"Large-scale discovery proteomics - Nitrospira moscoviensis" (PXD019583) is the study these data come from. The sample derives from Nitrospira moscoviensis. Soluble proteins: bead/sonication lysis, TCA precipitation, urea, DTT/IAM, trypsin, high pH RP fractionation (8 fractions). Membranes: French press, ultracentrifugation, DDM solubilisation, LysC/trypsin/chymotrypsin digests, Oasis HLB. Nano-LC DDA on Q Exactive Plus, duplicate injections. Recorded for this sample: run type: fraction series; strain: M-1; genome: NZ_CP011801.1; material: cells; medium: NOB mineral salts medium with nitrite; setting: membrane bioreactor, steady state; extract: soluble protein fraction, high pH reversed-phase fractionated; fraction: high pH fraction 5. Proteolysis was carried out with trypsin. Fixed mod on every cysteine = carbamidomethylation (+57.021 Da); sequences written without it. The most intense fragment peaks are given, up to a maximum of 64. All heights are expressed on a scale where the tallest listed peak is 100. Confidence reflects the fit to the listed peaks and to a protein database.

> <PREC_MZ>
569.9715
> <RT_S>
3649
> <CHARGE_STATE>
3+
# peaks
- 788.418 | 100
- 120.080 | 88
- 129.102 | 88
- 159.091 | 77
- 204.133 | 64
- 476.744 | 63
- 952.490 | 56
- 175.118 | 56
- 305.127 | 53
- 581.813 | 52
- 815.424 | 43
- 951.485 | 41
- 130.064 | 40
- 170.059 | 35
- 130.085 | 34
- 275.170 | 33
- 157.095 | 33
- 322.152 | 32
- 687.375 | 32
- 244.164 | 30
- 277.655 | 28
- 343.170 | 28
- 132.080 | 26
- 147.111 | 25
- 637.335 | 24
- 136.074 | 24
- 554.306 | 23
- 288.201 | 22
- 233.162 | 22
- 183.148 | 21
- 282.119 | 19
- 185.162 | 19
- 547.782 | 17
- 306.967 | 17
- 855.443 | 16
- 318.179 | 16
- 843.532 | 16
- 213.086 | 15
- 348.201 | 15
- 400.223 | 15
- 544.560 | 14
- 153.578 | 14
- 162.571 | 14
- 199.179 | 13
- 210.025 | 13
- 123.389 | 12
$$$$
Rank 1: VGLFEPIHGSAPDIAGK, probability 0.90
Modified residues: none
Molecular formula: C78H122N20O23
Mass error: -3.8 ppm
Matched intensity: 42%
Bond coverage: 7 of 16
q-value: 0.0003
Species: Nitrospira moscoviensis
Neutral mass: 1706.893 Da
Residues the ladder does not order: V1-G2, L3-E5, P6-I7, G9-I14
Annotated peaks:
147.111 → y1
204.133 → y2
275.170 → y3
815.424 → y9
952.490 → y10
476.744 → y10²⁺
581.813 → y12²⁺
157.095 → b2
130.085 → y1-NH3
637.335 → y13-H2O²⁺
129.102 → a2
282.119 → int(HGS)
318.179 → int(GLF)
348.201 → int(PIH)
120.080 → F immonium